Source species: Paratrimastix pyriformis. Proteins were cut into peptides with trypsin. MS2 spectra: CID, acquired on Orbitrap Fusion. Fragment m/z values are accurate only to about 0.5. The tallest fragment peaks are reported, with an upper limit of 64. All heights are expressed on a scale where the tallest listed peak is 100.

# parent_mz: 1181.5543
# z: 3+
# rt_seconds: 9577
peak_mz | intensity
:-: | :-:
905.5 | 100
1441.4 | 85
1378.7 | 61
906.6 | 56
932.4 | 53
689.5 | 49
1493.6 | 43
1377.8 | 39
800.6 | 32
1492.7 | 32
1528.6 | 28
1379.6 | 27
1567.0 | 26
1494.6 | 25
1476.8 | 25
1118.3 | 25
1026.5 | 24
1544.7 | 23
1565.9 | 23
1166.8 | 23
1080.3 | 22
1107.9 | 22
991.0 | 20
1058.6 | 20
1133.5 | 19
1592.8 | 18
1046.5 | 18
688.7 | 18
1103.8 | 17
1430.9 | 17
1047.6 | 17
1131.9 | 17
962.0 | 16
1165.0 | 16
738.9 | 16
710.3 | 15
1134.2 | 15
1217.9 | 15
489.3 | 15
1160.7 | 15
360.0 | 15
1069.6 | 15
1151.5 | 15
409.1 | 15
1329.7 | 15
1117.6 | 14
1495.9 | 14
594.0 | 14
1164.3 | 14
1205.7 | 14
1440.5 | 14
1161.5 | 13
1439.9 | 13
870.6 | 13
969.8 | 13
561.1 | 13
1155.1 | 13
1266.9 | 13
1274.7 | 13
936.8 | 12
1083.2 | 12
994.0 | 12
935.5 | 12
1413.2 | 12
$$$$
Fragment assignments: {"932.4": "y8 or y16 2+", "689.5": "y6", "1377.8": "y12", "800.6": "b6", "1492.7": "y13", "1567.0": "b13 isotope", "1476.8": "b12-H2O", "1565.9": "b13", "1058.6": "b8", "1046.5": "y9", "489.3": "b3", "1117.6": "y10", "1205.7": "b9", "969.8": "b16 2+"}
Putative peptide: [+229.1629]-GTTPTLEEFMSAANEELDPYANDQSELGQR 0.99
Modifications: a TMT 6/10/11-plex tag on the N-terminus
Molecular formula: C147[13C]4H233N38[15N]O57S
Precursor mass error: +1.5 ppm
Explained intensity: 25%
From protein: DNA double-strand break repair Rad50 ATPase (PAPYR_5885, A0ABQ8UKV2)
Location: 1382-1411
Organism: Paratrimastix pyriformis
Observed mass: 3541.641 Da